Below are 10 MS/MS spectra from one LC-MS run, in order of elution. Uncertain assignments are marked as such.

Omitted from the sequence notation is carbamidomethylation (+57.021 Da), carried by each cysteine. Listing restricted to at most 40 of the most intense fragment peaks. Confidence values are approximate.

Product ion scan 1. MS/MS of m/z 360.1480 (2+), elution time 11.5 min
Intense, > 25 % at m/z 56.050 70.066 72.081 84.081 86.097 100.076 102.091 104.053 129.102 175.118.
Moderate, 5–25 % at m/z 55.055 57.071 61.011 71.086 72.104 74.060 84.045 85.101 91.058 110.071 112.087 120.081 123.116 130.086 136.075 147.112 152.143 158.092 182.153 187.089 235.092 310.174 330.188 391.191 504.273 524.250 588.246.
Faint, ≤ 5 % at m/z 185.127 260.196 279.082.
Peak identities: no assignments
Top candidate: not identified

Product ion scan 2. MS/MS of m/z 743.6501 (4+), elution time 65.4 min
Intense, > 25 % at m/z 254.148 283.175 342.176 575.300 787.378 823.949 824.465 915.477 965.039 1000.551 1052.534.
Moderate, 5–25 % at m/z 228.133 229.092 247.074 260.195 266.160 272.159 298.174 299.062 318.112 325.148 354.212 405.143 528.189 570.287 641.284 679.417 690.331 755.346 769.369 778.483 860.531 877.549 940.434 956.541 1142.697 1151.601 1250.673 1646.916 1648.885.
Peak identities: no assignments
Top candidate: no confident match

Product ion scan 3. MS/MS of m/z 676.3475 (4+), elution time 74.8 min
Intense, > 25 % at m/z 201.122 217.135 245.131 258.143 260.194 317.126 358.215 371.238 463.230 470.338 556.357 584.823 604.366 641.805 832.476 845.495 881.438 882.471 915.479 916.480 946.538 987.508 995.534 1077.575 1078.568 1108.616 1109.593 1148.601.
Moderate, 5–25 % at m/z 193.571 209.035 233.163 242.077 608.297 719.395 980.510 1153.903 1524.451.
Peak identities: no assignments
Top candidate: unassigned

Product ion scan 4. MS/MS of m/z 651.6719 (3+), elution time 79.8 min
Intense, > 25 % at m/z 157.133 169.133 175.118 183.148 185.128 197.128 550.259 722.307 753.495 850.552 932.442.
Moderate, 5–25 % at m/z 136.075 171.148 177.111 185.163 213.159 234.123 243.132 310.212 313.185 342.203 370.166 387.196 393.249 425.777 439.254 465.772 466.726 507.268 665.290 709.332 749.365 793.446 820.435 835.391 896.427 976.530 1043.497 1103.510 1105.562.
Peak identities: no assignments
Top candidate: not identified

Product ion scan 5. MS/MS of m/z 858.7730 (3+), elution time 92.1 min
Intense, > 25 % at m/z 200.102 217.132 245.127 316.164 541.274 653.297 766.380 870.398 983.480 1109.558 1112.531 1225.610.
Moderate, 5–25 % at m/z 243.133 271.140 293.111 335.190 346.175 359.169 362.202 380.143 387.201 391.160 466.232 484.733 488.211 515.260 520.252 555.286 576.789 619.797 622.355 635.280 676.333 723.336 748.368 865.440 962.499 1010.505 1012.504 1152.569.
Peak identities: no assignments
Top candidate: unassigned
A peptide near this m/z would explain some peaks: ISYELELFQEMSTK (2+), giving y3 = 335.19; y4 = 466.23; y6 = 723.34; y7 = 870.40; y8 = 983.48; y9 = 1112.53; y10 = 1225.61

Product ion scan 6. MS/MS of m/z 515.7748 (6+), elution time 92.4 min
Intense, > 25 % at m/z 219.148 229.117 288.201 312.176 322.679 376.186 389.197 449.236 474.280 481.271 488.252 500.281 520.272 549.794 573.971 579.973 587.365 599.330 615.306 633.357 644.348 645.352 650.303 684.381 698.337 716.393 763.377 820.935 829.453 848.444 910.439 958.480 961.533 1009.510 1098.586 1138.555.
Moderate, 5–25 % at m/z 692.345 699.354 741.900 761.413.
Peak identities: no assignments
Top candidate: unknown

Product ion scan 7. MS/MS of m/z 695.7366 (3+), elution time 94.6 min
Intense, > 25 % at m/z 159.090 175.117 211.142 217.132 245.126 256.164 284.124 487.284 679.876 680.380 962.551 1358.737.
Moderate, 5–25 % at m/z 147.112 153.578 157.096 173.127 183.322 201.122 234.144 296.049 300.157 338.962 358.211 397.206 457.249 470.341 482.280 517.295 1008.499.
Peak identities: no assignments
Top candidate: no peptide assigned

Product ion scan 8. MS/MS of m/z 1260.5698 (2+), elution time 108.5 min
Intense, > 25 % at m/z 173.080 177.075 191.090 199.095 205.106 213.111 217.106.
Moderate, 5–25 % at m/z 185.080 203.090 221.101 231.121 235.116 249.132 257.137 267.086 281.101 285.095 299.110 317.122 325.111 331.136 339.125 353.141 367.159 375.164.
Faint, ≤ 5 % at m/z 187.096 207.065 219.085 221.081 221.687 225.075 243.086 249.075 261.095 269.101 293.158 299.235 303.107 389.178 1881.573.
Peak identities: no assignments
Top candidate: no reliable match

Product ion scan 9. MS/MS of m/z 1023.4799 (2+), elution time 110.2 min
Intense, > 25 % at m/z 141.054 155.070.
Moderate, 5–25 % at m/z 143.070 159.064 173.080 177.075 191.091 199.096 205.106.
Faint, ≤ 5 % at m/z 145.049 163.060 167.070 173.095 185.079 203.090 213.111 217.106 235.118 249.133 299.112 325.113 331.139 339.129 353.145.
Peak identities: no assignments
Top candidate: unknown

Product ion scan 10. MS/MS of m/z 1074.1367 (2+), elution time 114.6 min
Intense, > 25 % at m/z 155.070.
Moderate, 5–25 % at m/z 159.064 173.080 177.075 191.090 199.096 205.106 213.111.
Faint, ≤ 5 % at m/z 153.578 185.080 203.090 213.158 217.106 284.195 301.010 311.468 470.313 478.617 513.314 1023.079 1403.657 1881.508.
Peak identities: no assignments
Top candidate: none found

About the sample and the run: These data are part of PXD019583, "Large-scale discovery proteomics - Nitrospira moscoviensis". Origin (species): Nitrospira moscoviensis. Deep discovery proteomics of the nitrite-oxidizing bacterium Nitrospira moscoviensis grown on nitrite in a membrane bioreactor, to confirm expression of a genome-scale metabolic model. A soluble/whole-cell protein digest was split into 8 high pH reversed-phase fractions, and a membrane protein fraction was digested with five protease schemes; each was injected in duplicate. Conditions of this sample: run type: fraction series; strain: M-1; genome: NZ_CP011801.1; material: cells; medium: NOB mineral salts medium with nitrite; setting: membrane bioreactor, steady state; extract: soluble protein fraction, high pH reversed-phase fractionated; fraction: high pH fraction 8. Peptides were generated by digestion with trypsin. The measurements were made on Q Exactive.